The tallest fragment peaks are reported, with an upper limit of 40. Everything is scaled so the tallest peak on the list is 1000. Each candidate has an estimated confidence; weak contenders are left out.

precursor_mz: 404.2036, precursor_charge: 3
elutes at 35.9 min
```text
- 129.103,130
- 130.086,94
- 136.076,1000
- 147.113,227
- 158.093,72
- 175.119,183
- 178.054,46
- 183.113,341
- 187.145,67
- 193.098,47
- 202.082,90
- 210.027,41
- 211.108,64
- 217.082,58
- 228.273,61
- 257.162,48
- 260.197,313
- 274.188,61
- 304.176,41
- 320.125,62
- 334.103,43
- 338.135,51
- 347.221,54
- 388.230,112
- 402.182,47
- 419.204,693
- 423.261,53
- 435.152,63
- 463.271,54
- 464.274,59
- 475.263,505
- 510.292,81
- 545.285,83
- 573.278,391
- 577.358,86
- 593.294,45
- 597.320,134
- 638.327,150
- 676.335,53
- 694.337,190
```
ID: RFDPGYSNVR [confident]
Calculated mass: 1209.5891 Da
Share of listed intensity explained: 58%
Bond coverage: 7 of 9
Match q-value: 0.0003
Observed mass: 1209.589 Da
Assigned peaks: 136.076 [imm. Y], 419.204 [b_3], 475.263 [y_4], 573.278 [b_5], 175.119 [y_1], 638.327 [y_5], 388.230 [y_3], 202.082 [int(SN)], 545.285 [a_5], 158.093 [y_1-NH3], 274.188 [y_2], 257.162 [y_2-NH3], 402.182 [b_3-NH3], 304.176 [b_2]

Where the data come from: Source species: Temnothorax nylanderi. Proteins were cut into peptides with trypsin. Spectra from Q Exactive HF, fragmentation method HCD.